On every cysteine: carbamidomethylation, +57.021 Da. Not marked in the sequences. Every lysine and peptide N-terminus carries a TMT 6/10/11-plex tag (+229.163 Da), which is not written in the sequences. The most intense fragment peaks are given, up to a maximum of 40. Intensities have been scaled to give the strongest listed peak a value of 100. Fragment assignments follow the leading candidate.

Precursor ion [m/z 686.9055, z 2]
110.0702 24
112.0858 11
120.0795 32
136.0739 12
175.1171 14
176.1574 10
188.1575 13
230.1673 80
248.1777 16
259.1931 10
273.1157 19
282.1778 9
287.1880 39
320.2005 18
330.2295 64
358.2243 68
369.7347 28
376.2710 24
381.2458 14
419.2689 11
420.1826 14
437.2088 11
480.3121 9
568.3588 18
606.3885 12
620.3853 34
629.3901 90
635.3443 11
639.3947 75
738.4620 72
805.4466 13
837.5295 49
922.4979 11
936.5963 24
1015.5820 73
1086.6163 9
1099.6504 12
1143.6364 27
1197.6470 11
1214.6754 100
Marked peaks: 437.2088: y3+ +FRD | 635.3443: y5+ +VV | 805.4466: y7+ +AV | 1015.5820: y9+ +PL | 1086.6163: y10+ +A | 287.1880: b1+ +G | 358.2243: b2+ +A | 568.3588: b4+ +PL | 639.3947: b5+ +A | 738.4620: b6+ +V | 837.5295: b7+ +V | 936.5963: b8+ +V | 620.3853: b10++ +FR | 273.1157: y2-NH3+ | 420.1826: y3-NH3+ | 259.1931: a1+ | 330.2295: a2+ | 282.1778: internal APL | 381.2458: internal PLAV | 480.3121: internal PLAVV | 112.0858: imm. R-NH3 | 120.0795: imm. F | 230.1673: cleaved tag
Likeliest peptide: GAPLAVVVFRD (firm)
Mods: only the fixed ones
Chemical formula: C61[13C]4H106N15[15N]O16
Error: -8.2 ppm
Intensity explained: 64%
Backbone bonds with an ion: 8 of 10
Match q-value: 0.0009
Organism: Nematostella vectensis
Precursor neutral mass: 1371.796 Da
Termini: one end was not made by the enzyme

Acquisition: The specimen is from Nematostella vectensis. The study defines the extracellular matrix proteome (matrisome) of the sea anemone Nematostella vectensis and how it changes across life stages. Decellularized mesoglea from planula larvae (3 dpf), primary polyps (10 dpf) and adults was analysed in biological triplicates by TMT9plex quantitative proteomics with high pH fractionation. Recorded for this sample: material: decellularized mesoglea (extracellular matrix). Digestion was done with trypsin. The spectra were recorded on Q Exactive.